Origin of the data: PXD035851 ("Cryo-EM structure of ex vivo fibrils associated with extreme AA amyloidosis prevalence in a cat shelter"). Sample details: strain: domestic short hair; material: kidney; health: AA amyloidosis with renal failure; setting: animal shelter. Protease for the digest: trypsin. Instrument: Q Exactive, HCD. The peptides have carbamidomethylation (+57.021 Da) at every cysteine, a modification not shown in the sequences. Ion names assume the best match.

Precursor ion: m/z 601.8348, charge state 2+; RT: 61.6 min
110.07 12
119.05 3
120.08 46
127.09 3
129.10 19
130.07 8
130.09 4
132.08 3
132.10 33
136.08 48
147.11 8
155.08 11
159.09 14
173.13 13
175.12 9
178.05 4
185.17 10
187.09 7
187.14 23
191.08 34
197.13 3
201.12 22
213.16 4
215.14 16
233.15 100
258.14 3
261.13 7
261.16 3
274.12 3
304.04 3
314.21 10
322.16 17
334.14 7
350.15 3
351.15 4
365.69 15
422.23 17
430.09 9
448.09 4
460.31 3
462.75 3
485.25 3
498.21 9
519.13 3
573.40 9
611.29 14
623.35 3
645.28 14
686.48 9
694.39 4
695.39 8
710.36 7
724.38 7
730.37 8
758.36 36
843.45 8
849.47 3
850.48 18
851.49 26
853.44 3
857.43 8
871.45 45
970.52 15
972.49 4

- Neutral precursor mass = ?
  The calculation (m/z − 1.00728) × 2 returns 1201.655 Da.

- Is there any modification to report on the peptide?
  No reportable modification.

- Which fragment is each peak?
  132.10 [y1]; 233.15 [y2]; 261.16 [b2]; 485.25 [b4]; 645.28 [b5]; 758.36 [b6]; 871.45 [b7]; 970.52 [b8]; 215.14 [y2-H2O]; 314.21 [y3-H2O]; 462.75 [y8-H2O++]; 853.44 [b7-H2O]; 730.37 [a6]; 843.45 [a7]; 173.13 [internal-LS-CO]; 185.17 [internal-LV-CO]; 201.12 [internal-LS]; 213.16 [internal-LV]; 274.12 [internal-CL]; 498.21 [internal-LSHC]; 110.07 [immonium H]; 120.08 [immonium F]

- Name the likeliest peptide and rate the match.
  FLSHCLLVTL 99%

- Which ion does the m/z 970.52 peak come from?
  m/z 970.52 = b8; the first 8 residues (FLSHCLLV), charge 1+.